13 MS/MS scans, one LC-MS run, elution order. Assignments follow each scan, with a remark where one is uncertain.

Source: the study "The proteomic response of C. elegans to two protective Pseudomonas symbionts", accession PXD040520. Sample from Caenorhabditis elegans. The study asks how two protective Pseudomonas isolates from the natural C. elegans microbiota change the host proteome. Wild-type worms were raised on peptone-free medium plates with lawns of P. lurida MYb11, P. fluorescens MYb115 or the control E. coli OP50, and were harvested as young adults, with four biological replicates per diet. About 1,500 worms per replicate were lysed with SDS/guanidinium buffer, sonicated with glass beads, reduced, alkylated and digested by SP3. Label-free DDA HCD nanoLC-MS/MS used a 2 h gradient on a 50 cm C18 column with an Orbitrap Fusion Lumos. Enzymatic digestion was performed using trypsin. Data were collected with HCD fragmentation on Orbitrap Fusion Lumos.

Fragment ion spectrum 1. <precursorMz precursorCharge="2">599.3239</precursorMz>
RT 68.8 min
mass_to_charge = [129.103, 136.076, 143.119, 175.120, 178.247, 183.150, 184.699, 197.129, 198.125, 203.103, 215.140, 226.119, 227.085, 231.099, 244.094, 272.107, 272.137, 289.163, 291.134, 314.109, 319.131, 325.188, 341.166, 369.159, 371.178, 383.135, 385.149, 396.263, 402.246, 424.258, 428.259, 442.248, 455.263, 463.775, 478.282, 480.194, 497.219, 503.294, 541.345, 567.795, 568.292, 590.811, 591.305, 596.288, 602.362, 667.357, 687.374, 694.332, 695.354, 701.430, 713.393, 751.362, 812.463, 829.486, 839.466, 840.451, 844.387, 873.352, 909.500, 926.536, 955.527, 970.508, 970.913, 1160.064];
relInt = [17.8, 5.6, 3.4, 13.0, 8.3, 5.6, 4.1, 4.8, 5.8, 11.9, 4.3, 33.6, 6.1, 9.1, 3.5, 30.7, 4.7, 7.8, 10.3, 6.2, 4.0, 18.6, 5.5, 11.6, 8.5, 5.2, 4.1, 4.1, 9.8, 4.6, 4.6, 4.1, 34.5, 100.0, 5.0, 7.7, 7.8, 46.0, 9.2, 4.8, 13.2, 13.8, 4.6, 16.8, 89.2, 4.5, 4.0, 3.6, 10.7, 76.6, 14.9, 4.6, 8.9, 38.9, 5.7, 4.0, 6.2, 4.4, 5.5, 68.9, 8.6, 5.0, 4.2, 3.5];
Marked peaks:
- y1, 175.120
- y2, 289.163
- y3, 402.246
- y4, 503.294
- y5, 602.362
- y6, 701.430
- y7, 829.486
- y8, 926.536
- y8++, 463.775
- b2, 272.107
- b3, 369.159
- b4, 497.219
- b5, 596.288
- b6, 695.354
- y2-NH3, 272.137
- y7-NH3, 812.463
- y8-NH3++, 455.263
- b4-NH3, 480.194
- a3, 341.166
- a5, 568.292
- a6, 667.357
- prec-NH3++, 590.811
- int TL-H2O, 197.129
- int PQ-CO, 198.125
- int TL, 215.140
- int PQ, 226.119
- int PQV, 325.188
- int PQVV, 424.258
Match: C[Pyro-carbamidomethyl]KPQVVTLNR (75%)
Measured neutral mass: 1196.633 Da

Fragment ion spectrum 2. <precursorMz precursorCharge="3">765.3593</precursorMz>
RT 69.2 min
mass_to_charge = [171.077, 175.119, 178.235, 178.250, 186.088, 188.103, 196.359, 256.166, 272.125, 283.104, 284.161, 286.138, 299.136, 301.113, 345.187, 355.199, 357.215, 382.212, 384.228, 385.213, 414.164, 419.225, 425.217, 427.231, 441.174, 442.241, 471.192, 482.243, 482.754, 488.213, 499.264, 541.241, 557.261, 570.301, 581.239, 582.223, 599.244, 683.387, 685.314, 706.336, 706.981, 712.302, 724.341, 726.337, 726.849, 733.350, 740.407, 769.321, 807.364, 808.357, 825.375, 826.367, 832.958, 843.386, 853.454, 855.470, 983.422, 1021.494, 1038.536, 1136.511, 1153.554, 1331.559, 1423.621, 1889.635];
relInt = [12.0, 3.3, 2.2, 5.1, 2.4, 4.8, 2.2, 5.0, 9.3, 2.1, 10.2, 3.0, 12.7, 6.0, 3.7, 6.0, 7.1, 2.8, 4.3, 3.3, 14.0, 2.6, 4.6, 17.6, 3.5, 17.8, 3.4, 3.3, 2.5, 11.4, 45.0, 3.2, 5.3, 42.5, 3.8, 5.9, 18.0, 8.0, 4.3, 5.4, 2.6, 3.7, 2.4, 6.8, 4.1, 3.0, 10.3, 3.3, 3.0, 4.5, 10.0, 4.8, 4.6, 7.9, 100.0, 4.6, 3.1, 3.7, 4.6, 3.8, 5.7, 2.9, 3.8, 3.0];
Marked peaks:
- y1, 175.119
- y3, 345.187
- y4, 442.241
- y5, 499.264
- y6, 570.301
- y7, 683.387
- y8, 740.407
- y9, 853.454
- y9++, 427.231
- y11, 1038.536
- y12, 1153.554
- b3, 272.125
- b4, 385.213
- b6, 557.261
- b7, 685.314
- b9, 843.386
- y4-NH3, 425.217
- b9-H2O, 825.375
- b9-NH3, 826.367
- b15-H2O, 1423.621
- a4, 357.215
- int P[Oxidation]G, 171.077
- int QG, 186.088
- int P[Oxidation]GL, 284.161
- int GDI, 286.138
- int P[Oxidation]GQ, 299.136
- int GDQ, 301.113
- int P[Oxidation]GLA, 355.199
- int P[Oxidation]GQD, 414.164
- int P[Oxidation]GQDGQ, 599.244
Match: VGDIGDQGTP[Oxidation]GQDGQP[Oxidation]GLAGPP[Oxidation]GR (70%)
Measured neutral mass: 2293.056 Da

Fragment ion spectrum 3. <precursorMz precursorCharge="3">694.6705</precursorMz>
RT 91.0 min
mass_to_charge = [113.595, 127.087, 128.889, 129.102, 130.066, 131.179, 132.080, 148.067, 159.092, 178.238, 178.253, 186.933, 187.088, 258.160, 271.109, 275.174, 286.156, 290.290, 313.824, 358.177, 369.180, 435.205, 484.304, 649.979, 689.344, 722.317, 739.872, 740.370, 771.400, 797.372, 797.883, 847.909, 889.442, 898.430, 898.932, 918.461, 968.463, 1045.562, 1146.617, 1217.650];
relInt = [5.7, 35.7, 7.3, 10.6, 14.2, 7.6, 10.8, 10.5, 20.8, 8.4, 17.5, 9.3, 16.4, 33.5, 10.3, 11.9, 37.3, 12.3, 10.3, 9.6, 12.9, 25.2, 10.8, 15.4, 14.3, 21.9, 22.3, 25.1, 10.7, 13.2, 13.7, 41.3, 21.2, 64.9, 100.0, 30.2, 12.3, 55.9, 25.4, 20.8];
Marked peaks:
- y2, 275.174
- y3, 435.205
- y8, 1045.562
- y9, 1146.617
- y10, 1217.650
- y11++, 689.344
- y12++, 739.872
- y13++, 797.372
- y14++, 847.909
- y15++, 898.430
- b2, 286.156
- y1-H2O, 129.102
- a2, 258.160
- int PRPFIC[Carbamidomethyl], 771.400
- imm. W, 159.092
- y12++ isotope, 740.370
- y15++ isotope, 898.932
Match: VWTTDTC[Carbamidomethyl]ATPRPFIC[Carbamidomethyl]QK as its M+1 isotope (99%)
Calculated monoisotopic mass: 2079.9870 Da
From protein: C-type LECtin (hrg-11.2, Q19853)
Location: 1298-1314
Measured neutral mass: 2080.990 Da (M+1 peak)
Residues whose order the peaks leave open: V1-W2, P10-I14, Q16-K17

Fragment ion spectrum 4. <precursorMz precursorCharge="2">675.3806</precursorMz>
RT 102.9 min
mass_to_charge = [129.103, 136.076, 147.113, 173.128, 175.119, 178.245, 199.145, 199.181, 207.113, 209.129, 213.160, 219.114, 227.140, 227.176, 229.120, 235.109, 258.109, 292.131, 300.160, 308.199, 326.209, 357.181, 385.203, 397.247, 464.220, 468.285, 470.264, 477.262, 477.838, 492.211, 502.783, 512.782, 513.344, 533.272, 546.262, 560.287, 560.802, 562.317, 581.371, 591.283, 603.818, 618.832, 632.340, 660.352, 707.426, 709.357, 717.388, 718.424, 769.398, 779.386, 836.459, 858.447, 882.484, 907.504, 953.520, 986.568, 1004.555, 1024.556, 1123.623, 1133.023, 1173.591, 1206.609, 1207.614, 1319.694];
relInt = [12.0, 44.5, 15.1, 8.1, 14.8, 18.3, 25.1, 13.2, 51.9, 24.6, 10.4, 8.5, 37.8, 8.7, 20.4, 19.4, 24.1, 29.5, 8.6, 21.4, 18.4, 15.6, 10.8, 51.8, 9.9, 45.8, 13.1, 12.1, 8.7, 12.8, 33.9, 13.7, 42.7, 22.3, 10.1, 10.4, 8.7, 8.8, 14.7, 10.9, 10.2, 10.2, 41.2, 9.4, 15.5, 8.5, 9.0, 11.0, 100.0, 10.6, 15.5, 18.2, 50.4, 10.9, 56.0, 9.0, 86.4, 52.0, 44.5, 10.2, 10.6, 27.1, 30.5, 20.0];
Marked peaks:
- y1, 175.119
- y5, 533.272
- y6, 632.340
- y7, 769.398
- y7++, 385.203
- y8, 882.484
- y9, 953.520
- y9++, 477.262
- y10, 1024.556
- y10++, 512.782
- y11, 1123.623
- y11++, 562.317
- b2, 227.140
- b3, 326.209
- b4, 397.247
- b5, 468.285
- b6, 581.371
- b7, 718.424
- b2-H2O, 209.129
- b3-H2O, 308.199
- a2, 199.145
- int EGA, 258.109
Match: [Delta:H(2)C(2)]-ISVAALHVTEGAR (80%)
Measured neutral mass: 1348.747 Da

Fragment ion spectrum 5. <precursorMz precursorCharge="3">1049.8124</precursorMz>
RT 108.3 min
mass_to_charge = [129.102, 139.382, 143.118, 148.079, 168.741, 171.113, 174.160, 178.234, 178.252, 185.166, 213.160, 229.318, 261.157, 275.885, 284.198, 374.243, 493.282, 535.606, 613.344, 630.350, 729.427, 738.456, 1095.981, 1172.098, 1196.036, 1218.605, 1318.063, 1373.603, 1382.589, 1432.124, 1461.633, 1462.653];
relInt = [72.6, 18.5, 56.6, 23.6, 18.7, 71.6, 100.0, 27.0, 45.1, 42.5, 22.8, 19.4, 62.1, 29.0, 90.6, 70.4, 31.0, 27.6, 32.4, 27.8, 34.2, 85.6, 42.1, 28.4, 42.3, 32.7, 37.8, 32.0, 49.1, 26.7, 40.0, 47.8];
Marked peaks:
- y3, 261.157
- y4, 374.243
- y6, 630.350
- y7, 729.427
- y13, 1461.633
- b2, 171.113
- b3, 284.198
- y1-H2O, 129.102
- b27-H2O++, 1462.653
- a2, 143.118
Match: AVIVEDEAEAAEAEEKDEEEDDVQQLGGK as its M+2 isotope (90%)
Calculated monoisotopic mass: 3144.4106 Da
From protein: RNA helicase (ddx-27, Q95XM9)
Location: 80-108
Measured neutral mass: 3146.415 Da (M+2 peak)
Residues whose order the peaks leave open: A1-V2, V4-K16, D17-D22, G27-K29

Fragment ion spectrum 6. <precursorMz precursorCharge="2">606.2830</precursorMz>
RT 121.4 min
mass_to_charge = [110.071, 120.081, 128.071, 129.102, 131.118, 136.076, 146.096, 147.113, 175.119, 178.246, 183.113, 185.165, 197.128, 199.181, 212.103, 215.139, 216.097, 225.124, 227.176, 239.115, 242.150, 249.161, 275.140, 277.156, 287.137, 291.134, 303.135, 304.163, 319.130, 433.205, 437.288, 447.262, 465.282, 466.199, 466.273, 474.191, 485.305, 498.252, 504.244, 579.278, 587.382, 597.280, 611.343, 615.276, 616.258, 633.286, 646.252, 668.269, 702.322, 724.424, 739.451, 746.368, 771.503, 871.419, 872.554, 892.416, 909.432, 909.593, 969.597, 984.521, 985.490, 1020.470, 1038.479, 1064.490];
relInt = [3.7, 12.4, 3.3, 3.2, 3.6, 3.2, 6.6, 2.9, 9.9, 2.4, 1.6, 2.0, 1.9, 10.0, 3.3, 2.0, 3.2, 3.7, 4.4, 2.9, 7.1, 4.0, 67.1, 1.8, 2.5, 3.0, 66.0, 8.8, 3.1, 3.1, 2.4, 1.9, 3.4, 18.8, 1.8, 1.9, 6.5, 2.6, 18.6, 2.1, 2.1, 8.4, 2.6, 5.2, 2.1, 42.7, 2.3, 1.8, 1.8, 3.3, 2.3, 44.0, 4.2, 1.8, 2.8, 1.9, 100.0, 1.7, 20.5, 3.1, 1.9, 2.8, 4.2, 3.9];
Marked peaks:
- y1, 175.119
- y2, 304.163
- y3, 433.205
- y4, 504.244
- y5, 633.286
- y6, 746.368
- y7, 909.432
- y8, 1038.479
- b2, 303.135
- b3, 466.199
- b4, 579.278
- y2-NH3, 287.137
- y5-H2O, 615.276
- y5-NH3, 616.258
- y7-NH3, 892.416
- y8-H2O, 1020.470
- a1, 146.096
- a2, 275.140
- prec-H2O++, 597.280
- int YI-CO, 249.161
- int YI, 277.156
- imm. F, 120.081
- imm. Y, 136.076
Match: [Delta:H(2)C(2)]-FEYIEAEER (85%)
Calculated monoisotopic mass: 1210.5506 Da
Mass error: +0.7 ppm
Measured neutral mass: 1210.551 Da
Residues whose order the peaks leave open: none

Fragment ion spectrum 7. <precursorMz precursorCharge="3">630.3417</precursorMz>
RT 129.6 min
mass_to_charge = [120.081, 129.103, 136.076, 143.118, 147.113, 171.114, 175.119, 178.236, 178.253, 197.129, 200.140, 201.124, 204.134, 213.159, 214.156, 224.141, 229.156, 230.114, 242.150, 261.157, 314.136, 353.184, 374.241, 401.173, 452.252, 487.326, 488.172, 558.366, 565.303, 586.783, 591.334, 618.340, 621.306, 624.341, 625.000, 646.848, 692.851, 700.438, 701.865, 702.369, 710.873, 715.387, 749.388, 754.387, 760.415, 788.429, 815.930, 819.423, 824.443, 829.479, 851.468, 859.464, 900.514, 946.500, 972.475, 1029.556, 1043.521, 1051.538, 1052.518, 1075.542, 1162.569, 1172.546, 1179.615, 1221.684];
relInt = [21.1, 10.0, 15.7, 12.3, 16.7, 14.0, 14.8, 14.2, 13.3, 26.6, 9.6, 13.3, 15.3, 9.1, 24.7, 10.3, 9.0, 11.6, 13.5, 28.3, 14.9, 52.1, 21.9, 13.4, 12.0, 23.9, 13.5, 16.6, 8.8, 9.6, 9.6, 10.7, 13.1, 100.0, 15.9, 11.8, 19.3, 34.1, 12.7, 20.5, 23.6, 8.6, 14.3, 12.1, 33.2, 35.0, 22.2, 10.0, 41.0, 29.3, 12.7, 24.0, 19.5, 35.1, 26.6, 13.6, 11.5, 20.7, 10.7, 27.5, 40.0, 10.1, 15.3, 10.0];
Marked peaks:
- y1, 147.113
- y2, 204.134
- y3, 261.157
- y4, 374.241
- y5, 487.326
- y6, 558.366
- y8, 700.438
- y9, 829.479
- y10, 900.514
- y11, 1051.538
- y12, 1179.615
- y13++, 646.848
- y14++, 710.873
- y15++, 760.415
- y16++, 824.443
- b2, 242.150
- y1-H2O, 129.103
- y12-NH3, 1162.569
- y14-H2O++, 701.865
- y14-NH3++, 702.369
- y16-NH3++, 815.930
- b2-H2O, 224.141
- b3-NH3, 353.184
- b4-NH3, 452.252
- b8-NH3, 972.475
- b9-NH3, 1043.521
- b10-NH3, 1172.546
- a2, 214.156
- prec-H2O+++, 624.341
- int LG-CO, 143.118
- int LG, 171.114
Match: QLQVQIQEAEAAALLGGK with a sodium ion in place of a proton (+21.982 Da) (unlocalised) (90%)
From protein: Paramyosin (unc-15, P10567)
Location: 720-737
Measured neutral mass: 1888.003 Da

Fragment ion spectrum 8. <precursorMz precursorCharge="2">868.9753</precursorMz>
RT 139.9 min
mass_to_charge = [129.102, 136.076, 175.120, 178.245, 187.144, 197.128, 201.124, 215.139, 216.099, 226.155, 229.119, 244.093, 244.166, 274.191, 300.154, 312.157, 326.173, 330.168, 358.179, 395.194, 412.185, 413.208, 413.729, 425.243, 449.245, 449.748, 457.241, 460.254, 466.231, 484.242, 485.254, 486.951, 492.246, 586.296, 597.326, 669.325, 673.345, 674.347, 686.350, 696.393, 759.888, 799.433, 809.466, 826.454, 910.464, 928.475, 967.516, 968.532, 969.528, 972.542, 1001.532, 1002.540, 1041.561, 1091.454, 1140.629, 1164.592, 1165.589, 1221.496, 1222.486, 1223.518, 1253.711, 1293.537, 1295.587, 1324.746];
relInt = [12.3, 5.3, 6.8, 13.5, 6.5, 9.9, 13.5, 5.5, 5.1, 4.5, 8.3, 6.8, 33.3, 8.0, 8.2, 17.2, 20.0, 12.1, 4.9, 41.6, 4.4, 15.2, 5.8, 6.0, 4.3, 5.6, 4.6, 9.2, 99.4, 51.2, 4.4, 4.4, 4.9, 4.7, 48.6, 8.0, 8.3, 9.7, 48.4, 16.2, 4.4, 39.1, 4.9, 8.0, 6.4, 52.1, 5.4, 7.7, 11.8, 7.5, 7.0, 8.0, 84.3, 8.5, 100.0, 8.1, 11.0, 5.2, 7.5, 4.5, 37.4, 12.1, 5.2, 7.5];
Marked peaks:
- y1, 175.120
- y2, 274.191
- y4, 460.254
- y6, 686.350
- y7, 799.433
- y8, 928.475
- y9, 1041.561
- y10, 1140.629
- y11, 1253.711
- y12, 1324.746
- b2, 197.128
- b3, 326.173
- b4, 413.208
- b5, 484.242
- b6, 597.326
- b7, 696.393
- y6-NH3, 669.325
- y8-H2O, 910.464
- b4-H2O, 395.194
- b5-H2O, 466.231
- int EV-CO, 201.124
- int EV, 229.119
Match: [Delta:H(2)C(2)]-LGESAIVIELPEGEVR (90%)
Calculated monoisotopic mass: 1735.9356 Da
Mass error: +0.2 ppm
From protein: Vitellogenin-2 (vit-2, P05690)
Location: 1402-1417
Measured neutral mass: 1735.936 Da
Residues whose order the peaks leave open: L1-G2, P11-E12, G13-E14

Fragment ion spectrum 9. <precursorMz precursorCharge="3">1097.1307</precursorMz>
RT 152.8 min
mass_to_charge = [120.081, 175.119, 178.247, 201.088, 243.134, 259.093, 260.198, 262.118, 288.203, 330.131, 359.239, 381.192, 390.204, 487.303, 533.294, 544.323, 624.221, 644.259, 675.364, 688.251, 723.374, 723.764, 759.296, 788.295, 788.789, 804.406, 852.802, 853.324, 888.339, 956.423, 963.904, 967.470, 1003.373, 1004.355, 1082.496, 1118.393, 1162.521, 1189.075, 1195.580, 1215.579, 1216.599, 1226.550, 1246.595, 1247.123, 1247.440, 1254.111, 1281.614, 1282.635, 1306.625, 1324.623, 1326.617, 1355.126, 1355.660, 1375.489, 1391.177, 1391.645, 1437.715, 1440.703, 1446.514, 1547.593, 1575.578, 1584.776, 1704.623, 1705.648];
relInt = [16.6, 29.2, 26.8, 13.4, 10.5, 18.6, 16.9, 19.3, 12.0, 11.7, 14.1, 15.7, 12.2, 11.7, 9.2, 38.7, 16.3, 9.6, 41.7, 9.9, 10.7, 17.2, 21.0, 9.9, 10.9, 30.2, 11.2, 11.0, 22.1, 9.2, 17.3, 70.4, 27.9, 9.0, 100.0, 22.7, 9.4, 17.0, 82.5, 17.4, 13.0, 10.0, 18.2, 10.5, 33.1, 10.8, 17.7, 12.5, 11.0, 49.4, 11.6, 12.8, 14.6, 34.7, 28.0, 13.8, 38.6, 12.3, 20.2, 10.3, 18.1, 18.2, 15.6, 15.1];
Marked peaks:
- y1, 175.119
- y2, 288.203
- y3, 359.239
- y4, 487.303
- y5, 544.323
- y6, 675.364
- y7, 804.406
- y8, 967.470
- y9, 1082.496
- y10, 1195.580
- y11, 1324.623
- y12, 1437.715
- y13, 1584.776
- b5, 644.259
- b6, 759.296
- b7, 888.339
- b8, 1003.373
- b9, 1118.393
- b10, 1247.440
- b10++, 624.221
- b11, 1375.489
- b11++, 688.251
- b12, 1446.514
- b12++, 723.764
- b13, 1575.578
- b13++, 788.295
- b14, 1704.623
- b14++, 852.802
- y11-H2O, 1306.625
- int AE, 201.088
- int LE, 243.134
- int EE, 259.093
- int AEE, 330.131
- int EFL, 390.204
- imm. F, 120.081
Match: DERNEDEDDEQAEEFLELDYEMGQAIR as its M+1 isotope (99%)
Calculated monoisotopic mass: 3287.3684 Da
From protein: Nucleosome assembly protein 1-like 1 (nap-1, Q19007)
Location: 251-277
Measured neutral mass: 3288.370 Da (M+1 peak)
Residues whose order the peaks leave open: D1-E5

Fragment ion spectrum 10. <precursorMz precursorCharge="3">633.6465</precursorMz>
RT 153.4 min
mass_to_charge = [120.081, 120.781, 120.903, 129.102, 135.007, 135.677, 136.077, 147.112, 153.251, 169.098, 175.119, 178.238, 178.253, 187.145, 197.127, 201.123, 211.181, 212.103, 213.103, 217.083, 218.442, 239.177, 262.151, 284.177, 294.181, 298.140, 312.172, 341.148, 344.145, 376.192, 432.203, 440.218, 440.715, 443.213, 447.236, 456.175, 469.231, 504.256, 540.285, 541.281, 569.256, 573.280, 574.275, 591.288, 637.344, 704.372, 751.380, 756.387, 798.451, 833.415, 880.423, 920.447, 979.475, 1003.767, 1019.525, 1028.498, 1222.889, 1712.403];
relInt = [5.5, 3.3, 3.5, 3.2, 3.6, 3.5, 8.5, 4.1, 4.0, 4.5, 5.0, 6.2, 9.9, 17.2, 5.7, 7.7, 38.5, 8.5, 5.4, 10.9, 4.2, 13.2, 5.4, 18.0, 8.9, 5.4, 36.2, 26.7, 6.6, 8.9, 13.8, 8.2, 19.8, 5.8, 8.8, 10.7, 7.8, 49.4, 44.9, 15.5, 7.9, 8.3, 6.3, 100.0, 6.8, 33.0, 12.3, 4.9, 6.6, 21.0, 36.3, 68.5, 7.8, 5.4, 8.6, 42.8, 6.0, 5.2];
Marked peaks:
- y1, 175.119
- y2, 262.151
- y3, 376.192
- y4, 447.236
- y5, 504.256
- y6, 591.288
- y7, 704.372
- y8, 833.415
- y9, 920.447
- y10, 1019.525
- b2, 312.172
- b4, 540.285
- b5, 637.344
- b6, 751.380
- b7, 880.423
- y6-H2O, 573.280
- a2, 284.177
- int IS, 201.123
- int PN, 212.103
- int SE, 217.083
- int PNE, 341.148
- int LDPN, 440.218
- int DPNE, 456.175
Match: [Delta:H(2)C(2)]-VWLDPNEVSEISGANSR (90%)
Calculated monoisotopic mass: 1897.9170 Da
Mass error: +0.4 ppm
From protein: Large ribosomal subunit protein eL19 (rpl-19, O02639)
Location: 22-38
Measured neutral mass: 1897.918 Da
Residues whose order the peaks leave open: V1-W2, L3-D4

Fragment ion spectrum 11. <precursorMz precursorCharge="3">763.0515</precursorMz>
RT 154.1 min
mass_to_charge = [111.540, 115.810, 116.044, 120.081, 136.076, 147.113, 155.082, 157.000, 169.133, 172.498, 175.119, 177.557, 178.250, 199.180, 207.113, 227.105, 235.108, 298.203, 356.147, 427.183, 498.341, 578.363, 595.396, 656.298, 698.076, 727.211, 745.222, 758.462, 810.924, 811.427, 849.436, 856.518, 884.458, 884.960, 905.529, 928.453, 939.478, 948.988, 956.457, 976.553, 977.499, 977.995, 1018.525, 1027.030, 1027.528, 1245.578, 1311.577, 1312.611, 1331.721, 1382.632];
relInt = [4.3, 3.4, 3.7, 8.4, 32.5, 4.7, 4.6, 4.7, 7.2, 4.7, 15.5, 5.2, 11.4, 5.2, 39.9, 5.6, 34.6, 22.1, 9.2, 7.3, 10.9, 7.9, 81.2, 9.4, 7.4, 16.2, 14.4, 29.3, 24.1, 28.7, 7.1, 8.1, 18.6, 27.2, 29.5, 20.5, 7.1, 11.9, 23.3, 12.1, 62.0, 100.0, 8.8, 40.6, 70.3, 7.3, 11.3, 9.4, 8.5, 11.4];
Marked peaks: no ion series assigned
Match: none found
Measured neutral mass: 2286.133 Da

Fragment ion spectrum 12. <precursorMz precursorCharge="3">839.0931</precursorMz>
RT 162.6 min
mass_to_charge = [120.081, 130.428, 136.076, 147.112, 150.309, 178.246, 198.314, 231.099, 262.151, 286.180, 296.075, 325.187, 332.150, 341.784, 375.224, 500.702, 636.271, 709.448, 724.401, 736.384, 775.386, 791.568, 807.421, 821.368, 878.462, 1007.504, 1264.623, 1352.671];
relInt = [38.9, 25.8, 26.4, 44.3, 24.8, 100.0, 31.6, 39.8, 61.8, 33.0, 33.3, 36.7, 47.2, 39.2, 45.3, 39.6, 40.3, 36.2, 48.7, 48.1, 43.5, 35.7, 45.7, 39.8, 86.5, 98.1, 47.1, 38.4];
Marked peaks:
- y1, 147.112
- y3, 375.224
- y6, 736.384
- y7, 807.421
- y8, 878.462
- y9, 1007.504
- y12, 1264.623
- b2, 231.099
- b3, 332.150
- imm. F, 120.081
Match: TETLAALTNFTSGSIEAADFVLDK as its M+1 isotope (90%)
Calculated monoisotopic mass: 2513.2537 Da
From protein: Protein HGH1 homolog (CELE_Y54H5A.2, Q9BL64)
Location: 69-92
Measured neutral mass: 2514.257 Da (M+1 peak)
Residues whose order the peaks leave open: T1-E2, L4-S12, G13-I15, D19-V21, L22-D23

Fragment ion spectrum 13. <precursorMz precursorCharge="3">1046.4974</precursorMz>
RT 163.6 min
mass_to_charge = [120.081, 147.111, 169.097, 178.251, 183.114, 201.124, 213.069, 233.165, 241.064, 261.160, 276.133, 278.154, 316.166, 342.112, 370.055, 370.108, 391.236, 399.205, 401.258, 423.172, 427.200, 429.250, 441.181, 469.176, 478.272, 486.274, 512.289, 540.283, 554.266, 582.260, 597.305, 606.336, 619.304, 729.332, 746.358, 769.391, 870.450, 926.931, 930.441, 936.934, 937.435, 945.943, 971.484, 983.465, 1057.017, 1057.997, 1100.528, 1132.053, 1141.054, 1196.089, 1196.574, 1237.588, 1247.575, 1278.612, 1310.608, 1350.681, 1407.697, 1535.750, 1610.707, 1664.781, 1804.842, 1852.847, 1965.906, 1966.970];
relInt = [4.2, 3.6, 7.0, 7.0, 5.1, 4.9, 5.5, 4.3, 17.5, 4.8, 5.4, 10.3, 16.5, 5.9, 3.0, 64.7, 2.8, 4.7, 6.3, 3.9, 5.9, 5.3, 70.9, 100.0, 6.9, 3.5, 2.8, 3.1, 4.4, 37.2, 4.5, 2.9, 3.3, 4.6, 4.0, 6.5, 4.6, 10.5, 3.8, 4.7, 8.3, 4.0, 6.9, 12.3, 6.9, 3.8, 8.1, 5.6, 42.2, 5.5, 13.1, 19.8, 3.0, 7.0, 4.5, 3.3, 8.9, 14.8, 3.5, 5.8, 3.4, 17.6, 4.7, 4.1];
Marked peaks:
- y1, 147.111
- y2, 278.154
- y3, 391.236
- y4, 478.272
- y5, 606.336
- y6, 769.391
- y7, 870.450
- y8, 971.484
- y9, 1100.528
- y10, 1237.588
- y10++, 619.304
- y11, 1350.681
- y12, 1407.697
- y14, 1535.750
- y15, 1664.781
- y17, 1852.847
- y17++, 926.931
- y18, 1965.906
- y18++, 983.465
- y19++, 1057.017
- y21++, 1141.054
- y23++, 1278.612
- b2, 241.064
- b3, 370.108
- b4, 469.176
- b5, 582.260
- b6, 729.332
- y21-H2O++, 1132.053
- y22-H2O++, 1196.089
- y22-NH3++, 1196.574
- a2, 213.069
- a3, 342.112
- a4, 441.181
- a5, 554.266
- int PA, 169.097
- int SI-H2O, 183.114
- int SI, 201.124
- int LF-CO, 233.165
- int LF, 261.160
- int FQ, 276.133
- int PAF, 316.166
- int PAFI, 429.250
- int LFQP, 486.274
- imm. F, 120.081
Match: C[Pyro-carbamidomethyl]PEVLFQPAFIGMEGAGIHETTYQSIMK (75%)
Measured neutral mass: 3136.470 Da